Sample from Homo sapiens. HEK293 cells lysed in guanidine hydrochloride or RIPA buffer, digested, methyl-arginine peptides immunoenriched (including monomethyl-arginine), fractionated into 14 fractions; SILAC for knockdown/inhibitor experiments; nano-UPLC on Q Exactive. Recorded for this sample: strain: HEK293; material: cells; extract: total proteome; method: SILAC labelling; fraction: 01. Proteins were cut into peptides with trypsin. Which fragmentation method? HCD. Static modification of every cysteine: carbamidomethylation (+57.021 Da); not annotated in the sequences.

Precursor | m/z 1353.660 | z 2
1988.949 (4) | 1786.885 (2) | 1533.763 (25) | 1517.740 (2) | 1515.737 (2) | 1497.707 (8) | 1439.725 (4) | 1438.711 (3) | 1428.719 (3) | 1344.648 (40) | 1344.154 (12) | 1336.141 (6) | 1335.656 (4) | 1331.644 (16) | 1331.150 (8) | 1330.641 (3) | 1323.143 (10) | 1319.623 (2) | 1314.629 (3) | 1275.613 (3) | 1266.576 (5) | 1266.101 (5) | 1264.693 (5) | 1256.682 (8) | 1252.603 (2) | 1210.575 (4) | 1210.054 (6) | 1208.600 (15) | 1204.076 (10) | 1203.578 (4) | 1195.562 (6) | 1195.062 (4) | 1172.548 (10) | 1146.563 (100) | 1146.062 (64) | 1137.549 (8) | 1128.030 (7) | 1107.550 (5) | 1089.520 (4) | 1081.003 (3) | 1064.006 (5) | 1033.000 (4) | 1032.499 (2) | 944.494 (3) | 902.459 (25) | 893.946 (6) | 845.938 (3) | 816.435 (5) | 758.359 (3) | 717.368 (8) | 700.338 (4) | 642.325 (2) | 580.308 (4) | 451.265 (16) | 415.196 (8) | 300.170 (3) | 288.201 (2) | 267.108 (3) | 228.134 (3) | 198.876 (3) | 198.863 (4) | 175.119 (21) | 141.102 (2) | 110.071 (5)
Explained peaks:
110.071	immonium H
175.119	y1+
228.134	internal LN
267.108	internal HE
288.201	y2+
300.170	b2+
415.196	b3+
451.265	y3+
580.308	y4+
642.325	b5+
700.338	y5-NH3+
717.368	y5+
816.435	y6+
893.946	y14-NH3++
902.459	y14++
944.494	y7+
1032.499	y16++
1033.000	y16++ isotope
1081.003	y17-NH3++
1089.520	y17++
1107.550	y8+
1128.030	b18++
1137.549	y18-NH3++
1146.062	y18++
1146.563	y18++ isotope
1172.548	b9+
1195.062	y19-NH3++
1195.562	y19-NH3++ isotope
1203.578	y19++
1204.076	y19++ isotope
1208.600	y9+
1266.101	b20++
1319.623	y10-H2O+
1344.154	precursor-H2O++
1344.648	precursor-NH3++
1497.707	b12+
1533.763	y12+
1786.885	y14-NH3+
1988.949	b16+
Leading candidate: IWDLNMENRPVETYQVHEYLR at M+1 90%
Elemental formula: C121H181N33O36S | Monoisotopic mass: 2704.3068 Da | Cleavages seen: 15 of 20 | Protein: Serine/threonine-protein phosphatase 2A 55 kDa regulatory subunit B alpha isoform (PPP2R2A, P63151) | Residues: 310-330 | Order taken from the database: I1-W2, M6-E7, N8-R9, P10-E12